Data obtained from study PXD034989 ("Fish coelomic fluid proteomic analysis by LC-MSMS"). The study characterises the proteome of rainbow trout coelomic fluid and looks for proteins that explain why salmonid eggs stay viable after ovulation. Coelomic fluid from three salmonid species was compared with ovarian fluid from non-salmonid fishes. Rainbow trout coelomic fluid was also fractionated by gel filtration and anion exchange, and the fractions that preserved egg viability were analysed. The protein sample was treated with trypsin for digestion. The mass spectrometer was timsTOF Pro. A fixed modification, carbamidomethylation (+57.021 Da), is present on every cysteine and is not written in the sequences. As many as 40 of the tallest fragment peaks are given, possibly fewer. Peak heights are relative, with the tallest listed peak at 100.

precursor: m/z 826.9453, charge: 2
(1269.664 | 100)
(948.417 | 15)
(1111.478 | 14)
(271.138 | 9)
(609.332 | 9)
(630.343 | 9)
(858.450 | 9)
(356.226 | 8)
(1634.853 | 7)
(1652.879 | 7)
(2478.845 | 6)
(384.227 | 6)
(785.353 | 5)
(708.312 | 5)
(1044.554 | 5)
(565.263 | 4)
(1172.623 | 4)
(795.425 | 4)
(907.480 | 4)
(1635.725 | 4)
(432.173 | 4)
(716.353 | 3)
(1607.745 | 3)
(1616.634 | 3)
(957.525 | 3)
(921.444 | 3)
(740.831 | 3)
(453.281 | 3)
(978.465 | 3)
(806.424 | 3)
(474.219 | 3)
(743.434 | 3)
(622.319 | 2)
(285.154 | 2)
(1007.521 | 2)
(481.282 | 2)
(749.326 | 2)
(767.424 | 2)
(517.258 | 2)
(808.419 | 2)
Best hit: GVNLPGASVDLPAVSEK
Chance of being right: 99%
Mods: none; Chemical formula: C72H121N19O25; Monoisotopic mass: 1651.8781 Da; Explained intensity: 62%; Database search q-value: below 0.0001
Explained peaks: b_3 = 271.138, a_4 = 356.226, b_4 = 384.227, a_5 = 453.281, b_5 = 481.282, b_7 = 609.332, y_6 = 630.343, y_7 = 743.434, b_9 = 795.425, y_8 = 858.450, y_9 = 957.525, y_10 = 1044.554, y_12 = 1172.623, y_13 = 1269.664, parent = 1652.879